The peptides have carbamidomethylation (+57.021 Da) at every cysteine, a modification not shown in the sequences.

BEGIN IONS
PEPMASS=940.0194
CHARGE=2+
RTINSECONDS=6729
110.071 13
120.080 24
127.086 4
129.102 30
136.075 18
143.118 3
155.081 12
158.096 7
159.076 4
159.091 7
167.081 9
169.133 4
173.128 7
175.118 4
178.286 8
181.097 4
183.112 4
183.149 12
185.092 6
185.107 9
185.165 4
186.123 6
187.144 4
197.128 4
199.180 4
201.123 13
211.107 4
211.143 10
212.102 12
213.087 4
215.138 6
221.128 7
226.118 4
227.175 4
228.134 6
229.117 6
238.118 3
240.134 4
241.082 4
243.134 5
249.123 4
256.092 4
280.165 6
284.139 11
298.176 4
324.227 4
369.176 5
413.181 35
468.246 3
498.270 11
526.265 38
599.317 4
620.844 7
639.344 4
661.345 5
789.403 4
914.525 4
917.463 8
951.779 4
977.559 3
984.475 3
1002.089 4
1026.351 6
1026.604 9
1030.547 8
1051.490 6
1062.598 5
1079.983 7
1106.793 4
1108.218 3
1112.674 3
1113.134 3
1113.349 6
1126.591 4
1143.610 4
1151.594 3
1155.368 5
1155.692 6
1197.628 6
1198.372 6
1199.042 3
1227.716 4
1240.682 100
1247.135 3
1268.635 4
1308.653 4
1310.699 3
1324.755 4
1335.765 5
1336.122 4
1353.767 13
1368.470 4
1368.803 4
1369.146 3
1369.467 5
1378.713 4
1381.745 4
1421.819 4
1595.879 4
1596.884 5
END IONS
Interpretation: (+26)-WAELLPLLQQCQVVR [strong]
Modified residues: an acetaldehyde adduct on the N-terminus; Monoisotopic mass: 1878.0186 Da; Bonds covered: 10 of 14; Taxon: Homo sapiens; Measured neutral mass: 1878.024 Da; Residues whose order the peaks leave open: W1-A2, P6-L7, Q12-V14
Fragment assignments:
175.12: y(1)
661.35: y(5)
789.40: y(6)
917.46: y(7)
1030.55: y(8)
1240.68: y(10)
620.84: y(10)(2+)
1353.77: y(11)
1595.88: y(13)
284.14: b(2)
413.18: b(3)
526.27: b(4)
639.34: b(5)
1378.71: b(11)
185.11: a(1)
498.27: a(4)
324.23: internal LLP
159.09: immonium W
1596.88: y(13) M+1

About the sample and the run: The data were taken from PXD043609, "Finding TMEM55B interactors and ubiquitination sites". Sample: Homo sapiens. Recorded for this sample: strain: U2OS; material: cells; genotype: overexpression of TMEM55B-GFP; extract: GFP immunoprecipitation, gel bands. Digestion enzyme: trypsin. Peptides were fragmented with HCD and the spectra were recorded on Orbitrap Fusion Lumos.